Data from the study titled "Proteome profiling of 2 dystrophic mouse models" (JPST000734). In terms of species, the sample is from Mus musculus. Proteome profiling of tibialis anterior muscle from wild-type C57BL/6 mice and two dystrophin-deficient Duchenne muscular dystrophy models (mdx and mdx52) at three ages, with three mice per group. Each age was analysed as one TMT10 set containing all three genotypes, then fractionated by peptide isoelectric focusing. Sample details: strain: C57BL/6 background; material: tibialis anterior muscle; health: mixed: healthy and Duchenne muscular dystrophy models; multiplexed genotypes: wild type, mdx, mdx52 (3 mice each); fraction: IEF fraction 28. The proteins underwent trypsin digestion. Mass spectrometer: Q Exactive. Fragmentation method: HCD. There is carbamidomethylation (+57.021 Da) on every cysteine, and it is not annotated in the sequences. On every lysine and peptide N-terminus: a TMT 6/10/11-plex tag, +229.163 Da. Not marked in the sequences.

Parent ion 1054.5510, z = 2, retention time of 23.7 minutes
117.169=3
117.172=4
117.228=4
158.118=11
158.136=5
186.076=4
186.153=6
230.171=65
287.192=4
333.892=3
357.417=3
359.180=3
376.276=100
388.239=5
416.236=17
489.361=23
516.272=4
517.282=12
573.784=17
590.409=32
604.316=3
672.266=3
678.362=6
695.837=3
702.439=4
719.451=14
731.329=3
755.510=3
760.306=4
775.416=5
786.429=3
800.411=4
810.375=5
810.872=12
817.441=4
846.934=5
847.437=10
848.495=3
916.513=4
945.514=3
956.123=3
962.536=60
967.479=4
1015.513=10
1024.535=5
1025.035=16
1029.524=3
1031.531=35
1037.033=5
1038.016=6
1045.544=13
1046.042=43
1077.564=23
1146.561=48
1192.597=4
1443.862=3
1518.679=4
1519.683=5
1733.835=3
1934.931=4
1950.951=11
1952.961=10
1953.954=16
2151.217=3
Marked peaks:
| m/z | ion |
|---|---|
| 230.171 | tag ion |
| 287.192 | b1 |
| 376.276 | y1 |
| 388.239 | a2 |
| 416.236 | b2 |
| 489.361 | y2 |
| 516.272 | b8(2+) |
| 517.282 | b3 |
| 573.784 | b9(2+) |
| 590.409 | y3 |
| 604.316 | b4 |
| 719.451 | y4 |
| 800.411 | b6-NH3 |
| 810.375 | b13(2+) |
| 817.441 | b6 |
| 846.934 | y13(2+) |
| 848.495 | y5 |
| 916.513 | b7 |
| 945.514 | y6-NH3 |
| 962.536 | y6 |
| 1031.531 | b8 |
| 1045.544 | parent-H2O(2+) |
| 1046.042 | parent-NH3(2+) |
| 1077.564 | y7 |
| 1146.561 | b9 |
| 1192.597 | y8 |
| 1518.679 | b12 |
| 1519.683 | b12 13C |
Likeliest peptide: GETSGRVDDNEETIK - high
Modifications: only the fixed ones; Elemental formula: C81[13C]8H148N22[15N]2O34; Precursor error: +3.6 ppm; Backbone bonds with an ion: 13 of 14; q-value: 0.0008; Protein match: Adenylate kinase isoenzyme 1 (Ak1, Q9R0Y5); Residues: 133-147; Species: Mus musculus; Observed mass: 2107.087 Da; Order taken from the database: G5-R6